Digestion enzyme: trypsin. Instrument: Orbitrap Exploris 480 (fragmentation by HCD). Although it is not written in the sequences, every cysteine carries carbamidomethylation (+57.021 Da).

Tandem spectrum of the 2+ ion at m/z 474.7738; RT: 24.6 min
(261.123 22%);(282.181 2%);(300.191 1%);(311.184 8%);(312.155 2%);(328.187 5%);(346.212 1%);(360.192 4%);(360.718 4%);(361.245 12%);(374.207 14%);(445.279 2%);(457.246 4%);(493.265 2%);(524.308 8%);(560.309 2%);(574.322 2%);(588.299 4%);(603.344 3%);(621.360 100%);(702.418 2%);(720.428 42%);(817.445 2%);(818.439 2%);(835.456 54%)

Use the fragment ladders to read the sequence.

Precursor m/z 474.7738 at 2+ works out to 947.533 Da neutral mass.

y ladder, read from the C-terminal end, beginning with water plus a proton (19.018):
y ion 361.245: +342.227 = a gap, not read here
y ion 524.308: +163.063 = Y
y ion 621.360: +97.052 = P
y ion 720.428: +99.068 = V
y ion 835.456: +115.028 = D
MH+ minus the last y ion: 113.08 = L/I

From a start of one proton (1.007), the b ions read from the N-terminal end:
b ion 328.187: +327.180 = a gap, not read here
b ion 588.299: +260.112 = a gap that may be L/I + M(+15.99), or P + Y (this step gives no order)
The gap from the last b ion to the whole peptide (MH+, less water) is 342.23, which corresponds to a gap, not read here

Together the steps give LDVPY<342.227>, with each open stretch written as its mass. Leu and Ile weigh the same, so both are written L.

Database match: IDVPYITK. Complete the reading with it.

342.227 = ITK (calculated 342.227)
Whole peptide: calculated 947.533 Da, measured 947.533.

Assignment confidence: secure
Annotation: int(PY) (261.123), a3 (300.191), y5++ (311.184), int(DVP) (312.155), b3 (328.187), int(VPY) (360.192), y6++ (360.718), y3 (361.245), int(PYI) (374.207), y4 (524.308), a5 (560.309), b5 (588.299), y5-H2O (603.344), y5 (621.360), y6-H2O (702.418), y6 (720.428), y7-H2O (817.445), y7 (835.456)